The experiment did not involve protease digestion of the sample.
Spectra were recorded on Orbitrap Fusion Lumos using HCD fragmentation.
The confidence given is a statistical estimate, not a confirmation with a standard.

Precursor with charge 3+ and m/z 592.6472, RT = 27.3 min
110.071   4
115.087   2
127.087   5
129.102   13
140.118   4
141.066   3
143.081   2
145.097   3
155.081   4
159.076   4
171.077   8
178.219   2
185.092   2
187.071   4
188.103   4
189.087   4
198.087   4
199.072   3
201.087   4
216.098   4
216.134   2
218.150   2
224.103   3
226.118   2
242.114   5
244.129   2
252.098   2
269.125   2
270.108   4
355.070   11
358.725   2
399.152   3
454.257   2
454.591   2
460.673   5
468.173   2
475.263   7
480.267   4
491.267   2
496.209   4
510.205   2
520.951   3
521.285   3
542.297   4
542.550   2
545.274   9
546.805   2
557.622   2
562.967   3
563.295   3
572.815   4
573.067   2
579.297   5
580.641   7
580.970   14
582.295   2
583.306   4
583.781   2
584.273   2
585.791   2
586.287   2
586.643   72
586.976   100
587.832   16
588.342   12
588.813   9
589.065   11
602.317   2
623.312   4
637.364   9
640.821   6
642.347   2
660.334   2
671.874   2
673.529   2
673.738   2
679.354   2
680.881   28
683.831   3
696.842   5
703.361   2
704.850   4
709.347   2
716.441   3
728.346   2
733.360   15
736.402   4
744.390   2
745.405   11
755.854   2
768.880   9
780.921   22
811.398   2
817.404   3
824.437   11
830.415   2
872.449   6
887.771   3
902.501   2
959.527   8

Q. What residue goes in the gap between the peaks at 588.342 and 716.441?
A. Between the peaks lies a gap of 128.099, matching lysine (K), for which the residue mass is 128.095.

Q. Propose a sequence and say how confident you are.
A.
- QSAESVSKGGEKLGRTAA - very high

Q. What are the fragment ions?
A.
| m/z | ion |
|---|---|
| 475.263 | y5 |
| 588.342 | y6 |
| 716.441 | y7 |
| 358.725 | y7^2+ |
| 902.501 | y9 |
| 959.527 | y10 |
| 480.267 | y10^2+ |
| 587.832 | y12^2+ |
| 637.364 | y13^2+ |
| 680.881 | y14^2+ |
| 745.405 | y15^2+ |
| 780.921 | y16^2+ |
| 520.951 | y16^3+ |
| 824.437 | y17^2+ |
| 216.098 | b2 |
| 817.404 | b8 |
| 143.081 | y2-H2O |
| 244.129 | y3-H2O |
| 671.874 | y14-H2O^2+ |
| 736.402 | y15-H2O^2+ |
| 198.087 | b2-H2O |
| 199.072 | b2-NH3 |
| 269.125 | b3-H2O |
| 270.108 | b3-NH3 |
| 399.152 | b4-NH3 |
| 584.273 | b6-H2O |
| 585.791 | b12-H2O^2+ |
| 586.287 | b12-NH3^2+ |
| 188.103 | a2 |
| 586.643 | parent-H2O^3+ |
| 586.976 | parent-NH3^3+ |
| 141.066 | int(SA-H2O) |
| 159.076 | int(SA) |
| 187.071 | int(GE) |
| 201.087 | int(AE) |
| 216.134 | int(SK) |
| 521.285 | y16^3+ isotope |